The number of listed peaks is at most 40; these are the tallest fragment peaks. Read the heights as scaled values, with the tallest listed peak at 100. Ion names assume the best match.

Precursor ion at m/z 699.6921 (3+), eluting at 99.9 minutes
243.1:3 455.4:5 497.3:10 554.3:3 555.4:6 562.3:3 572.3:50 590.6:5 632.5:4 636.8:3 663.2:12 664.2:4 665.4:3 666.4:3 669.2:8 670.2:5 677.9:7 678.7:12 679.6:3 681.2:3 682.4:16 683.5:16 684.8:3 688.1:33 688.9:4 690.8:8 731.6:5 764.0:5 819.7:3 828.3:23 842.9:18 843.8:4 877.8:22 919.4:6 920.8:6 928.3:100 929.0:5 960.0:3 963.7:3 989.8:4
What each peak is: 632.5: y6+; 590.6: y10++; 764.0: y13++; 828.3: y14++; 877.8: y15++; 928.3: y16++; 963.7: y17++; 243.1: b2+; 554.3: b5-NH3+
Leading candidate: [+57.0215]-NATVQTFVRYEVGEGIEK (confidence 75%)

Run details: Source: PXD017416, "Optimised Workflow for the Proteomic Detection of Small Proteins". This one is from Bacillus subtilis subsp. subtilis str. 168. The sample: strain: 168 trp+; material: cells; extract: Lys-C digest; method: LTQ Orbitrap Elite, CID. Peptides were fragmented with CID. Fragment m/z values are accurate only to about 0.5.